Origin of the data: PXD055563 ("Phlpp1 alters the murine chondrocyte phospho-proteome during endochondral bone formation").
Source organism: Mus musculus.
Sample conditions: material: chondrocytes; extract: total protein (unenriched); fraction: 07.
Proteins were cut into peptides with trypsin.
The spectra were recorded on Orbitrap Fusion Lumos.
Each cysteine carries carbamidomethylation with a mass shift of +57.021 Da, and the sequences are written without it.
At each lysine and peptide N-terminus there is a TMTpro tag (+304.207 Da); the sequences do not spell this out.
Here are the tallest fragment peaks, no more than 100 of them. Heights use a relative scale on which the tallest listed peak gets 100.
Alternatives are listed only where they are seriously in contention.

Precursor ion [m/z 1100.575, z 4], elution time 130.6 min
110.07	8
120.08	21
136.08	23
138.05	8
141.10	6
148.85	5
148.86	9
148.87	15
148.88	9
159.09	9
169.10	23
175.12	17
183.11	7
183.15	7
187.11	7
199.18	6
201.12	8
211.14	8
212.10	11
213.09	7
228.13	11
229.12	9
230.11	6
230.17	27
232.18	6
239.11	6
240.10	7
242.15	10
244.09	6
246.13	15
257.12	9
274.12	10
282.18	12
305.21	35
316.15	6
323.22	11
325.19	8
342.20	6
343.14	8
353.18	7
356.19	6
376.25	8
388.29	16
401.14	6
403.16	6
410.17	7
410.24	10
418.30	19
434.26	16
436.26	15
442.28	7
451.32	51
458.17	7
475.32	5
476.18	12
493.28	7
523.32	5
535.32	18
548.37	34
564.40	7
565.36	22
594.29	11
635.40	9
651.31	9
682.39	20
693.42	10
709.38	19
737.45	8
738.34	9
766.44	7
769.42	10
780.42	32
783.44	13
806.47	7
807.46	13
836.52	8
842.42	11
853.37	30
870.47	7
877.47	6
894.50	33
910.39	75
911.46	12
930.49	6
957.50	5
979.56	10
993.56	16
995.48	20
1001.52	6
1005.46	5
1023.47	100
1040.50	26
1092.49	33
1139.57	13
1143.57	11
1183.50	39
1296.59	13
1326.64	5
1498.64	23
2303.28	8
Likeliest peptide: ECGSDGICISDLILDVQQLPAIQTQSFIVSNQNK
Certainty: 90%
Modified residues: only the fixed ones
Backbone bonds with an ion: 16 of 33
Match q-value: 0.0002
Protein match: Integrin alpha-2 (Itga2, Q62469)
Protein positions: 785-818
Protein's organism: Mus musculus
Order taken from the database: S10-D11, L12-I28
Marked peaks: 120.08 Imm-F | 282.18 int. LPA | 305.21 cleaved tag | 316.15 int. ISD | 342.20 int. DLI | 356.19 int. VQQ | 410.24 int. QLPA | 434.26 b(1) | 451.32 y(1) | 476.18 int. CISD | 565.36 y(2) | 594.29 b(2) | 651.31 b(3) | 693.42 y(3) | 738.34 b(4) | 807.46 y(4) | 853.37 b(5) | 877.47 y(5)-NH3 | 894.50 y(5) | 910.39 b(6) | 993.56 y(6) | 995.48 a(7) | 1005.46 b(7)-H2O | 1023.47 b(7) | 1183.50 b(8) | 1296.59 b(9) | 1498.64 b(11)